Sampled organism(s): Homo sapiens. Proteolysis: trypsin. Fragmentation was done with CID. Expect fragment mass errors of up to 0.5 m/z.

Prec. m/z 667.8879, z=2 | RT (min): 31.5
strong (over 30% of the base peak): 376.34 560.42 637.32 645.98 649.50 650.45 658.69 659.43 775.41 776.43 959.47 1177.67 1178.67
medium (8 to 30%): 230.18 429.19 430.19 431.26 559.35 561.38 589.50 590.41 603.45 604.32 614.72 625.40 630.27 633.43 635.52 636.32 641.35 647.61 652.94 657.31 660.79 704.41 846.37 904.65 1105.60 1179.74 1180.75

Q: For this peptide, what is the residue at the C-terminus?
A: That is lysine (K).

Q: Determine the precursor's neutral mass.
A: Multiplying (m/z − 1.00728) by 2 gives a neutral mass of 1333.761 Da.

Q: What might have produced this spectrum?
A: [+229.1629]-SNQTDAIK[+229.1629]
Est. probability: 0.99

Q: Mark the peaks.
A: [(376.34, "y1 +K[+229.1629]"), (560.42, "y3 +AI"), (904.65, "y6 +QTD"), (559.35, "b3 +[+229.1629]-SNQ"), (775.41, "b5 +TD"), (846.37, "b6 +A"), (959.47, "b7 +I"), (658.69, "precursor-H2O 2+"), (561.38, "y3 M+1")]

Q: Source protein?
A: Gamma-tubulin complex component 4 (TUBGCP4, Q9UGJ1), residues 507 to 514.

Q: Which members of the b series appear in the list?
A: b3, b5, b6 and b7.

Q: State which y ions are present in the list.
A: y1, y3 and y6.